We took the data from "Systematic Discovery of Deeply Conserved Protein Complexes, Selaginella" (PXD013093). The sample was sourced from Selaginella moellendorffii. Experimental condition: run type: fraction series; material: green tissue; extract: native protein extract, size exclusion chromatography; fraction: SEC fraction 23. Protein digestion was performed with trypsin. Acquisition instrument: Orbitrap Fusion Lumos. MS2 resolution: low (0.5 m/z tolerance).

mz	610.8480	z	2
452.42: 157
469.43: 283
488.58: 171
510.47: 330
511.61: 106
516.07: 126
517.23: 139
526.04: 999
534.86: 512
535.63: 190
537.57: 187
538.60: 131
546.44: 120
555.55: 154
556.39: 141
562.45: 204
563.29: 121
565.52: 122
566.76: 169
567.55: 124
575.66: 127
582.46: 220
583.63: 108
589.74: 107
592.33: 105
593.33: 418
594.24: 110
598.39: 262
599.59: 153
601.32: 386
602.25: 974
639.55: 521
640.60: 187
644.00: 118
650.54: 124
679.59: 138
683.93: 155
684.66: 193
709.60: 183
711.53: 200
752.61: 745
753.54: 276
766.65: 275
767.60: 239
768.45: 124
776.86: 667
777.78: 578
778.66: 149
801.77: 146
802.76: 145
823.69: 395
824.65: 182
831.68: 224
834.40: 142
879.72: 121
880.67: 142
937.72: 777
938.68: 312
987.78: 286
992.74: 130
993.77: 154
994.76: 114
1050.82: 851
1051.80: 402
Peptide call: AVLNAIEYLSK (firm, 99%)
Monoisotopic mass: 1219.6812 Da
Share of listed intensity explained: 51%
Cleavages seen: 8 of 10
Species: Selaginella moellendorffii
Order not fixed by the main ion series: Y8-L9, S10-K11
Fragment ions: y4 at 510.47 | y5 at 639.55 | y6 at 752.61 | y7 at 823.69 | y8 at 937.72 | y9 at 1050.82 | y9++ at 526.04 | y10++ at 575.66 | b5 at 469.43 | b6 at 582.46 | b7 at 711.53 | b9 at 987.78 | b5-NH3 at 452.42 | b6-NH3 at 565.52 | p-H2O++ at 602.25 | y4 M+1 at 511.61 | b6 M+1 at 583.63 | y5 M+1 at 640.60 | y6 M+1 at 753.54 | y7 M+1 at 824.65 | y8 M+1 at 938.68 | y9 M+1 at 1051.80